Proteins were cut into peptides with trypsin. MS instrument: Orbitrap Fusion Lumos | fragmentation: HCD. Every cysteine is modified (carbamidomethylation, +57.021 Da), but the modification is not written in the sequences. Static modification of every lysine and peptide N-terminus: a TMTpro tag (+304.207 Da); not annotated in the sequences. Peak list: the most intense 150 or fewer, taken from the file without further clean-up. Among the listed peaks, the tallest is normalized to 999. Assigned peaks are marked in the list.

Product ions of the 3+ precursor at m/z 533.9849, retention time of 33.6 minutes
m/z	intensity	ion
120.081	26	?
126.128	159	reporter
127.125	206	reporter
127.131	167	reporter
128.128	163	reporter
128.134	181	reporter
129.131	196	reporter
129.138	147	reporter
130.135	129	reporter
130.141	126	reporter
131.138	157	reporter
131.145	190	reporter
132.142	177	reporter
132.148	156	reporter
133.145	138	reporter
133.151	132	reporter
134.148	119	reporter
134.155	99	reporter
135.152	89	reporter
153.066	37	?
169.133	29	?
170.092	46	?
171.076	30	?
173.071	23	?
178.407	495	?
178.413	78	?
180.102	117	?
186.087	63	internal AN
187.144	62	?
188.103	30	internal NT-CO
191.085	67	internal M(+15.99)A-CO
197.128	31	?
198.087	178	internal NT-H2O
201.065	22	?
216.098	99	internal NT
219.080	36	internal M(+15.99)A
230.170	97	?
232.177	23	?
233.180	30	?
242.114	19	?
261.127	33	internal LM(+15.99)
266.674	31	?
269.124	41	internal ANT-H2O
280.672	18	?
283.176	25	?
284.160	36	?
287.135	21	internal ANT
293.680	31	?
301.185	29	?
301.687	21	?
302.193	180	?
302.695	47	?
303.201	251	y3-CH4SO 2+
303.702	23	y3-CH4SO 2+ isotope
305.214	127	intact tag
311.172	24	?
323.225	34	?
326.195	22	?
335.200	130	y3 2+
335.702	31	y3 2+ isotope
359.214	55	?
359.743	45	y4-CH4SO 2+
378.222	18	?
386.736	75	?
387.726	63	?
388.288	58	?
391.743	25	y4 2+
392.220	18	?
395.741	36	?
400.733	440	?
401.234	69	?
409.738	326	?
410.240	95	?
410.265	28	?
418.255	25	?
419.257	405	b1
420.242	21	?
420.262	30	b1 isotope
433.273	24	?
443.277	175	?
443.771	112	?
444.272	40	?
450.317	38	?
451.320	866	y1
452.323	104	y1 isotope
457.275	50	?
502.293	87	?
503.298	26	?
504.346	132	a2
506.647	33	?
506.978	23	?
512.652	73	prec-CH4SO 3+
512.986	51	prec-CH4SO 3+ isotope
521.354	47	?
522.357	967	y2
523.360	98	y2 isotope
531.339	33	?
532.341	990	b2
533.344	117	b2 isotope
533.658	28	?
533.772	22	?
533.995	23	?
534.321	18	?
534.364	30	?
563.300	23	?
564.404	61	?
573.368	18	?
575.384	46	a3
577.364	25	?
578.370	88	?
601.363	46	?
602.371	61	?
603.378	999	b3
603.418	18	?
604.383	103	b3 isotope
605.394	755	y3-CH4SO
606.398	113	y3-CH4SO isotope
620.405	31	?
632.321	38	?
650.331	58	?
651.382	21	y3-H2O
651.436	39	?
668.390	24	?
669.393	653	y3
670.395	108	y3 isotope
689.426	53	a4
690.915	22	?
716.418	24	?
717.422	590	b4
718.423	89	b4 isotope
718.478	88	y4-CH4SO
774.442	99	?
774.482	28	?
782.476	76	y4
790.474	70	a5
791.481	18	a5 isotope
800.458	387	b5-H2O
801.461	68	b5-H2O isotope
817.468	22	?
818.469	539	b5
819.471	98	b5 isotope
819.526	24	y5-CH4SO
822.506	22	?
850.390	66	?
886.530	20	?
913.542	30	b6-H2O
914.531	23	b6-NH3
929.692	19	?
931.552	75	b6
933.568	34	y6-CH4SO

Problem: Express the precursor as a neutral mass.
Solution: That works out to 1598.933 Da: (m/z − 1.00728) × 3.

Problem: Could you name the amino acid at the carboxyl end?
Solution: Lysine, written K.

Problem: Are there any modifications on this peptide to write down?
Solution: Yes; oxidation on M7.

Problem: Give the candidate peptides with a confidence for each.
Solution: NIANTLM(+15.99)AK [near certain]

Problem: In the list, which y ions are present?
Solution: y1, y2, y3 and y4.

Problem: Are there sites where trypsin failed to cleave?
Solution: Count: 0.

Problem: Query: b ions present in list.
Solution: b1, b2, b3, b4, b5 and b6.